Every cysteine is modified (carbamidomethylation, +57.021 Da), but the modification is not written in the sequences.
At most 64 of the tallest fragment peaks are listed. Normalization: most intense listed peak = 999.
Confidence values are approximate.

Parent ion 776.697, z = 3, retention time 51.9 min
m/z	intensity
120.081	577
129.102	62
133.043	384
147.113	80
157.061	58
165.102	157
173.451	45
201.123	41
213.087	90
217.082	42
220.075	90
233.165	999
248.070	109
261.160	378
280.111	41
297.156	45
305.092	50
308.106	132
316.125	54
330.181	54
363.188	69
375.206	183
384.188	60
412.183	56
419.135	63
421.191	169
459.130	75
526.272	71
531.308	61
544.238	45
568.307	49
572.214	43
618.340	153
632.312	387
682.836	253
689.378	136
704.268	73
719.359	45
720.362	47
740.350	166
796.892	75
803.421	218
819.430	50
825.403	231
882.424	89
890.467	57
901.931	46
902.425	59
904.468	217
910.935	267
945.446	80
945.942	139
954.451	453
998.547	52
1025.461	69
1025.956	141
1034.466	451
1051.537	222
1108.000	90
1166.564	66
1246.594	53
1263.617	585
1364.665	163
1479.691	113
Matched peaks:
  147.113 y1 +K
  375.206 y3 +PM
  531.308 y4 +R
  618.340 y5 +S
  689.378 y6 +A
  803.421 y7 +N
  904.468 y8 +T
  1051.537 y9 +F
  526.272 y9(2+)
  1166.564 y10 +D
  1263.617 y11 +P
  632.312 y11(2+)
  1364.665 y12 +T
  682.836 y12(2+)
  1479.691 y13 +D
  740.350 y13(2+)
  796.892 y14(2+) +L
  825.403 y15(2+) +G
  882.424 y16(2+) +N
  910.935 y17(2+) +G
  954.451 y18(2+) +S
  1034.466 y19(2+) +C
  1108.000 y20(2+) +F
  261.160 b2 +IF
  421.191 b3 +C
  129.102 y1-18
  1246.594 y11-17
  901.931 y17-18(2+)
  902.425 y17-17(2+)
  945.446 y18-18(2+)
  945.942 y18-17(2+)
  1025.461 y19-18(2+)
  233.165 a2
  213.087 internal PD
  217.082 internal DT
  220.075 internal CS-28
  248.070 internal CS
  280.111 internal FC-28
  305.092 internal CSG
  308.106 internal FC
  316.125 internal SGNG
  419.135 internal CSGN
  120.081 imm F
  133.043 imm C(cam)
  1025.956 y19-18(2+) M+1
Proposed sequence: IFCSGNGLDTPDFTNASRPMK (confident, 99%)
Mods: only the fixed ones | Molecular formula: C99H154N28O33S2 | Calculated monoisotopic mass: 2327.0675 Da | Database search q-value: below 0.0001 | Neutral mass: 2327.069 Da

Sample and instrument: The study covers Sulfurospirillum multivorans and Sulfurospirillum cavolei NBRC 109482. Sample conditions: material: cells; extract: crude extract, short SDS gel cleanup. The peptides result from digestion with trypsin. Which instrument and fragmentation? Orbitrap Fusion and HCD.